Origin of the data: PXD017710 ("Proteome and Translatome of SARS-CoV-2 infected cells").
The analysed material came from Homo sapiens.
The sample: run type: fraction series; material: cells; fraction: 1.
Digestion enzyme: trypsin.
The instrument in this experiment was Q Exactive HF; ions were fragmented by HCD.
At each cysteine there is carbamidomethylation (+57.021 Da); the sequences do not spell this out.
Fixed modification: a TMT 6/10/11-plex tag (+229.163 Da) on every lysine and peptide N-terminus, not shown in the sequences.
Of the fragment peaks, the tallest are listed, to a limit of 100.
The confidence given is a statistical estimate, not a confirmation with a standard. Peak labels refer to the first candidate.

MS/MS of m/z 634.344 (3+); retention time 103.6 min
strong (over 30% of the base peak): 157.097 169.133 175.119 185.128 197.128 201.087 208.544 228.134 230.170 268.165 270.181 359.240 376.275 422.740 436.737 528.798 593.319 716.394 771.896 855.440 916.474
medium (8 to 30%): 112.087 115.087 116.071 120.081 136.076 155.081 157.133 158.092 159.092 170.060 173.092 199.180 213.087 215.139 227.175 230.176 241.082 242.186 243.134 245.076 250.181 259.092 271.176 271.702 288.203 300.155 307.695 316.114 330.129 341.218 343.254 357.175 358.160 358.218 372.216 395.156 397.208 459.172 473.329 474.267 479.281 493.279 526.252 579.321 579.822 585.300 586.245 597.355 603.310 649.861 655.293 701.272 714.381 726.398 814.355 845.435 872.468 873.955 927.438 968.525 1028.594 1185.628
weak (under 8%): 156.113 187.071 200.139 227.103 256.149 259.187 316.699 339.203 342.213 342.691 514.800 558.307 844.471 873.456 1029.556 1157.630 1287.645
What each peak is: y1 (175.119), y2 (288.203), y3 (359.240), y4 (474.267), y5 (603.310), y6 (716.394), y7 (845.435), y8 (916.474), y9 (1029.556), y11 (1287.645), b1 (343.254), b2 2+ (250.181), b3 2+ (307.695), b4 2+ (372.216), b5 (872.468), b5 2+ (436.737), b6 2+ (493.279), b7 2+ (528.798), b8 (1185.628), b8 2+ (593.319), b9 2+ (649.861), b10 2+ (714.381), b11 2+ (771.896), y1-NH3 (158.092), y2-NH3 (271.176), y3-NH3 (342.213), y5-H2O (585.300), b3-NH3 (597.355), b4-NH3 (726.398), b5-NH3 (855.440), b6-NH3 (968.525), a5 (844.471), a8 (1157.630), int DAL (300.155), int EDA (316.114), int LED (358.160), immonium R-NH3 (112.087), intact tag (230.170)
Best match: LRDEELAELEDALR
Match confidence: 99%
PTMs: only the fixed ones; Elemental formula: C78[13C]4H138N21[15N]O29; Calculated mass: 1900.0105 Da; Backbone bonds with an ion: 13 of 13; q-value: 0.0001; From protein: Tumor necrosis factor receptor type 1-associated DEATH domain protein (TRADD, Q15628); Position in protein: 147-160; Protein's organism: Homo sapiens; Observed mass: 1900.010 Da; Order not fixed by the main ion series: none